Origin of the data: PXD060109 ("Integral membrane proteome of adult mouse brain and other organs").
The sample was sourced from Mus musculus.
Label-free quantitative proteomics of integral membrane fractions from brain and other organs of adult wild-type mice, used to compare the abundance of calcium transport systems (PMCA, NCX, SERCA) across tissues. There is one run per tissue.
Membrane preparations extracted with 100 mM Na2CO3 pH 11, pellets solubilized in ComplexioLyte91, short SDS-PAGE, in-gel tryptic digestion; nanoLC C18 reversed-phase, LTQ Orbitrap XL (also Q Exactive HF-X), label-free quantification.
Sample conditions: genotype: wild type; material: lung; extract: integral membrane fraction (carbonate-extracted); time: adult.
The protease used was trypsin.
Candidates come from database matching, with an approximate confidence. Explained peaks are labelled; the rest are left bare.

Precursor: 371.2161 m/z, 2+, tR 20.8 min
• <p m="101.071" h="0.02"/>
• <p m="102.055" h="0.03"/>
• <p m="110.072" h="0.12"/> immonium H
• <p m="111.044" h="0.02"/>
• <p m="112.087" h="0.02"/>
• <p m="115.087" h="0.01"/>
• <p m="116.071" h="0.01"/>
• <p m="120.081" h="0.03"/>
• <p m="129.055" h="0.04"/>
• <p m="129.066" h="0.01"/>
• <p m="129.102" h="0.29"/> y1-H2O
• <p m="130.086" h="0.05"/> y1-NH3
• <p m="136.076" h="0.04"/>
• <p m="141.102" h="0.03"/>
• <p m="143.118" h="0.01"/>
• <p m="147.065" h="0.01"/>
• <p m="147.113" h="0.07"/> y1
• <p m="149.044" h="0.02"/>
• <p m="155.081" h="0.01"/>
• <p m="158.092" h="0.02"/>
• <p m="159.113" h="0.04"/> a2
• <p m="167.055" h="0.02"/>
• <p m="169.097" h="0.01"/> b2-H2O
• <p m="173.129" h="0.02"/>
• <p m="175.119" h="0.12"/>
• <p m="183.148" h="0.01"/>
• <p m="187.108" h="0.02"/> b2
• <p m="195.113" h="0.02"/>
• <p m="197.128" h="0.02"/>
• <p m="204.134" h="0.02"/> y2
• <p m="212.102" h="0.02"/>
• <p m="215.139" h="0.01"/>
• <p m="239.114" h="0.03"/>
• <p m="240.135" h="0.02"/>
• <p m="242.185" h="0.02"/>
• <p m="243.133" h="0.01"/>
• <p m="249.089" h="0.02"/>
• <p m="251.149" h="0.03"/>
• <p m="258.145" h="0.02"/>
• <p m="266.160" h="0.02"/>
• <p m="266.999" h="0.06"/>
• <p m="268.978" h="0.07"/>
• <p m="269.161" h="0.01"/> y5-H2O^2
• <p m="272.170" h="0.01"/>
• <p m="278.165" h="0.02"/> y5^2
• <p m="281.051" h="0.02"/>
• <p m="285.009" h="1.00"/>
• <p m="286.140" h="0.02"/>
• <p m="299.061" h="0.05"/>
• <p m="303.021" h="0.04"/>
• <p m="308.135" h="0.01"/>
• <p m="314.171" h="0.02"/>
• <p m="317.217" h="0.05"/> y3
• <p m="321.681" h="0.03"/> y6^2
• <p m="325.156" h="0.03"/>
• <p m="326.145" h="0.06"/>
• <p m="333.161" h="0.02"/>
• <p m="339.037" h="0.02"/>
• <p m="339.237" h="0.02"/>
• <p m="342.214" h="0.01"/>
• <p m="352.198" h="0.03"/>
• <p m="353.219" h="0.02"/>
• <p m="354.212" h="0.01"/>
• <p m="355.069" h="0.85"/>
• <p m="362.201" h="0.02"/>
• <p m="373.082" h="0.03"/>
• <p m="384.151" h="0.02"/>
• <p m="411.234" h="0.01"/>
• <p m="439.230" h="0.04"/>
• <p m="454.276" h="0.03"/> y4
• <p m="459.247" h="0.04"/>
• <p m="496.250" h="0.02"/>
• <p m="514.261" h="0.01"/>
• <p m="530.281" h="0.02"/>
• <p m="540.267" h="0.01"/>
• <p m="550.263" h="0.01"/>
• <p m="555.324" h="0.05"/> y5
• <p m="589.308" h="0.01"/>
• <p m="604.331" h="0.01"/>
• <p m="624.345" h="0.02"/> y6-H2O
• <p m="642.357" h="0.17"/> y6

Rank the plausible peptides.
VSTHLGK
Assignment confidence: near certain

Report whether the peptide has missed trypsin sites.
Missed cleavages: none.

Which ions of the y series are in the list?
y1, y2, y3, y4, y5 and y6.

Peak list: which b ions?
b2.